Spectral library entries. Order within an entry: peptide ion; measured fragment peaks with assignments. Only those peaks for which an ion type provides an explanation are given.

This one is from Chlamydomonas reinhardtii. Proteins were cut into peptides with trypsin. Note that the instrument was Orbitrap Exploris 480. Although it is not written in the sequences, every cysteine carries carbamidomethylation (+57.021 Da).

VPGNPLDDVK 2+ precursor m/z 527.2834
169.134 12 a2
197.129 8 b2
246.182 31 y2
269.125 21 int PGN
361.208 5 y3
368.193 8 b4
441.198 12 int PLDD
469.234 4 y9-NH3++
476.238 6 y4
477.749 100 y9++
540.271 4 int PLDDV
589.314 6 y5
594.285 6 int PGNPLD
686.373 49 y6
800.415 13 y7
808.383 15 b8
857.438 49 y8
954.490 24 y9
Chance of being right: 99%